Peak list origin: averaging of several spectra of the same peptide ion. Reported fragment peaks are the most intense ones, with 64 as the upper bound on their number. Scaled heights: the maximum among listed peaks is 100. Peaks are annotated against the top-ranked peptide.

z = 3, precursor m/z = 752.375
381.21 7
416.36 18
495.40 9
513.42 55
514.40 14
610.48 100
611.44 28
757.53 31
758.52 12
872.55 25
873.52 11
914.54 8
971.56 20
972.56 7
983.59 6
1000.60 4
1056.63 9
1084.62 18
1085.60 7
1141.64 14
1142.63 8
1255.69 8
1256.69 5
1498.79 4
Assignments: y4 416.36, y5-H2O 495.40, y5 513.42, y5 13C 514.40, y6 610.48, y6 13C 611.44, y7 757.53, y7 13C 758.52, y8 872.55, y8 13C 873.52, b9 914.54, b10 971.56, b10 13C 972.56, y9 1000.60, a11 1056.63, b11 1084.62, b11 13C 1085.60, b12 1141.64, b12 13C 1142.63, b13 1255.69, b13 13C 1256.69, b15 1498.79
Interpretation: IASFVHGSDGLGNQDFPPPATK
Posterior probability: 90%
Mods: none; Chemical formula: C101H151N27O32; Monoisotopic mass: 2254.1018 Da

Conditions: The sample material stems from Zea mays. Fragmented by HCD. The fragment scans are low resolution (about ±0.5 m/z).